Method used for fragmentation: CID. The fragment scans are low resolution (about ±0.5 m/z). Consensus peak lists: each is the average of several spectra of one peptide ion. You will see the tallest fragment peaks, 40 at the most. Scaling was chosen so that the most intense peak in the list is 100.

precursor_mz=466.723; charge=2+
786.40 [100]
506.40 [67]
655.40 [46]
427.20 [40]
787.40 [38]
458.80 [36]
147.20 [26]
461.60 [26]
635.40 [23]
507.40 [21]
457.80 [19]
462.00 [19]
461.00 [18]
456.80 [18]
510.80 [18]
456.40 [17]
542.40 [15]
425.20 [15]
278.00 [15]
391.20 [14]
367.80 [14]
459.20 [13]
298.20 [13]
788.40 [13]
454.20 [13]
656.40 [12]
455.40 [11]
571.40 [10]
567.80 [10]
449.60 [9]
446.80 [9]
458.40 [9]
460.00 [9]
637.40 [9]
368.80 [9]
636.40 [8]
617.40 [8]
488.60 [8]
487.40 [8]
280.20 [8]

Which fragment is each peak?
y1 +K (147.20); y3 +IM (391.20); y4 +D (506.40); y5 +E (635.40); y6^2 +V (367.80); b3 +Q(-17.03)SV (298.20); b4 +E (427.20); b5 +D (542.40); b6 +I (655.40); b7 +M (786.40); y5-H2O (617.40); b3-H2O (280.20); b6-H2O (637.40); p-H2O^2 (457.80); y4 isotope (507.40); y5 isotope (636.40); b6 isotope (656.40); b7 isotope (787.40)

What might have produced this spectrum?
Q(-17.03)SVEDIMK
Assignment confidence: 0.99

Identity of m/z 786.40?
The peak at m/z 786.40 belongs to b7, i.e. the first 7 residues (QSVEDIM), charge 1+.

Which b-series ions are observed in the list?
b3, b4, b5, b6 and b7.